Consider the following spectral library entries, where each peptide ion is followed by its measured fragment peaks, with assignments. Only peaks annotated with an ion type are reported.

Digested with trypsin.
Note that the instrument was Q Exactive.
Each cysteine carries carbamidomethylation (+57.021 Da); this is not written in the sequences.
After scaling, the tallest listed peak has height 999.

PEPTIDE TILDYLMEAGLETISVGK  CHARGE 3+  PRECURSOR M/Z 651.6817
peak_mz:102.056 | rel_int:257 | label:E immonium
peak_mz:104.053 | rel_int:232 | label:M immonium
peak_mz:129.102 | rel_int:126 | label:y1-H2O+
peak_mz:130.086 | rel_int:28 | label:y1-NH3+
peak_mz:136.076 | rel_int:319 | label:Y immonium
peak_mz:147.113 | rel_int:56 | label:y1+
peak_mz:171.112 | rel_int:37 | label:int GL
peak_mz:186.124 | rel_int:71 | label:y2-H2O+
peak_mz:187.107 | rel_int:35 | label:y2-NH3+
peak_mz:187.144 | rel_int:999 | label:a2+
peak_mz:197.130 | rel_int:34 | label:b2-H2O+
peak_mz:204.134 | rel_int:323 | label:y2+
peak_mz:213.087 | rel_int:36 | label:int ET-H2O
peak_mz:215.139 | rel_int:265 | label:b2+
peak_mz:229.118 | rel_int:45 | label:int LD
peak_mz:231.098 | rel_int:33 | label:int ET
peak_mz:249.159 | rel_int:56 | label:int YL-CO
peak_mz:251.102 | rel_int:46 | label:int DY-CO
peak_mz:261.090 | rel_int:48 | label:int ME
peak_mz:277.154 | rel_int:47 | label:int YL
peak_mz:279.097 | rel_int:79 | label:int DY
peak_mz:303.203 | rel_int:144 | label:y3+
peak_mz:390.233 | rel_int:289 | label:y4+
peak_mz:392.181 | rel_int:139 | label:int LDY
peak_mz:503.316 | rel_int:48 | label:y5+
peak_mz:588.300 | rel_int:165 | label:b5-H2O+
peak_mz:604.365 | rel_int:206 | label:y6+
peak_mz:606.316 | rel_int:43 | label:b5+
peak_mz:715.391 | rel_int:54 | label:y7-H2O+
peak_mz:733.404 | rel_int:215 | label:y7+
peak_mz:903.506 | rel_int:134 | label:y9+
Assignment confidence: high

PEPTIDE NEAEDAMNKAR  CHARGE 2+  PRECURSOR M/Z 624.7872
peak_mz:102.054 | rel_int:582 | label:E immonium
peak_mz:104.053 | rel_int:47 | label:M immonium
peak_mz:173.092 | rel_int:89 | label:int EA-CO
peak_mz:175.119 | rel_int:416 | label:y1+
peak_mz:183.077 | rel_int:53 | label:int EA-H2O
peak_mz:201.087 | rel_int:74 | label:int EA
peak_mz:216.098 | rel_int:830 | label:a2+
peak_mz:226.082 | rel_int:384 | label:b2-H2O+
peak_mz:227.066 | rel_int:100 | label:b2-NH3+
peak_mz:244.093 | rel_int:954 | label:b2+
peak_mz:246.155 | rel_int:123 | label:y2+
peak_mz:298.104 | rel_int:203 | label:b3-NH3+
peak_mz:315.130 | rel_int:277 | label:b3+
peak_mz:316.113 | rel_int:87 | label:int AED
peak_mz:374.248 | rel_int:61 | label:y3+
peak_mz:471.267 | rel_int:63 | label:y4-NH3+
peak_mz:488.294 | rel_int:215 | label:y4+
peak_mz:619.333 | rel_int:380 | label:y5+
peak_mz:690.372 | rel_int:999 | label:y6+
peak_mz:788.377 | rel_int:103 | label:y7-NH3+
peak_mz:805.401 | rel_int:820 | label:y7+
peak_mz:934.444 | rel_int:717 | label:y8+
peak_mz:988.449 | rel_int:85 | label:y9-NH3+
peak_mz:1005.478 | rel_int:786 | label:y9+
Assignment confidence: high

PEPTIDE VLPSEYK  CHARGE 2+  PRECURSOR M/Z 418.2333
peak_mz:102.055 | rel_int:51 | label:E immonium
peak_mz:129.103 | rel_int:427 | label:y1-H2O+
peak_mz:130.087 | rel_int:148 | label:y1-NH3+
peak_mz:136.076 | rel_int:222 | label:Y immonium
peak_mz:147.113 | rel_int:287 | label:y1+
peak_mz:157.098 | rel_int:163 | label:int PS-CO
peak_mz:167.082 | rel_int:219 | label:int PS-H2O
peak_mz:185.093 | rel_int:193 | label:int PS
peak_mz:185.166 | rel_int:999 | label:a2+
peak_mz:189.087 | rel_int:24 | label:int SE-CO
peak_mz:213.160 | rel_int:132 | label:b2+
peak_mz:217.082 | rel_int:93 | label:int SE
peak_mz:265.118 | rel_int:13 | label:int EY-CO
peak_mz:292.167 | rel_int:51 | label:y2-H2O+
peak_mz:293.114 | rel_int:20 | label:int EY
peak_mz:296.125 | rel_int:382 | label:int PSE-H2O
peak_mz:310.177 | rel_int:646 | label:y2+
peak_mz:314.135 | rel_int:441 | label:int PSE
peak_mz:380.146 | rel_int:68 | label:int SEY
peak_mz:421.208 | rel_int:104 | label:y3-H2O+
peak_mz:439.219 | rel_int:38 | label:y3+
peak_mz:477.200 | rel_int:126 | label:int PSEY
peak_mz:508.242 | rel_int:35 | label:y4-H2O+
peak_mz:526.252 | rel_int:404 | label:y4+
peak_mz:605.293 | rel_int:40 | label:y5-H2O+
peak_mz:623.308 | rel_int:897 | label:y5+
Assignment confidence: high

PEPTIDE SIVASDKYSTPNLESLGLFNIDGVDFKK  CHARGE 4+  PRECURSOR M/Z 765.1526
peak_mz:120.082 | rel_int:336 | label:F immonium
peak_mz:130.087 | rel_int:33 | label:y1-NH3+
peak_mz:136.076 | rel_int:58 | label:Y immonium
peak_mz:143.119 | rel_int:83 | label:int VA-CO
peak_mz:147.113 | rel_int:39 | label:y1+
peak_mz:171.113 | rel_int:95 | label:int VA
peak_mz:173.129 | rel_int:999 | label:a2+
peak_mz:200.140 | rel_int:53 | label:int NL-CO
peak_mz:201.124 | rel_int:426 | label:b2+
peak_mz:212.104 | rel_int:176 | label:int PN
peak_mz:215.140 | rel_int:25 | label:int LE-CO
peak_mz:228.135 | rel_int:33 | label:int NL
peak_mz:229.119 | rel_int:38 | label:int ID
peak_mz:243.135 | rel_int:27 | label:int LE
peak_mz:257.199 | rel_int:307 | label:y2-H2O+
peak_mz:258.146 | rel_int:58 | label:int VAS
peak_mz:262.119 | rel_int:70 | label:int FN
peak_mz:272.125 | rel_int:44 | label:int DGV
peak_mz:275.208 | rel_int:55 | label:y2+
peak_mz:276.172 | rel_int:60 | label:int FK
peak_mz:300.193 | rel_int:108 | label:b3+
peak_mz:325.188 | rel_int:71 | label:int PNL
peak_mz:331.163 | rel_int:27 | label:int SDK
peak_mz:371.230 | rel_int:29 | label:b4+
peak_mz:387.153 | rel_int:23 | label:int DGVD
peak_mz:391.200 | rel_int:26 | label:int DFK
peak_mz:422.277 | rel_int:125 | label:y3+
peak_mz:454.234 | rel_int:53 | label:int PNLE
peak_mz:537.307 | rel_int:62 | label:y4+
peak_mz:541.262 | rel_int:27 | label:int PNLES
peak_mz:693.396 | rel_int:182 | label:y6+
peak_mz:808.421 | rel_int:245 | label:y7+
peak_mz:846.436 | rel_int:24 | label:b8-H2O+
peak_mz:864.443 | rel_int:25 | label:b8+
peak_mz:921.508 | rel_int:89 | label:y8+
peak_mz:933.471 | rel_int:20 | label:b9-H2O+
peak_mz:1003.527 | rel_int:27 | label:y18++
peak_mz:1018.527 | rel_int:19 | label:y9-NH3+
peak_mz:1035.552 | rel_int:189 | label:y9+
peak_mz:1052.525 | rel_int:28 | label:b10+
peak_mz:1182.615 | rel_int:182 | label:y10+
peak_mz:1295.696 | rel_int:35 | label:y11+
peak_mz:1352.721 | rel_int:162 | label:y12+
peak_mz:1552.845 | rel_int:29 | label:y14+
Assignment confidence: high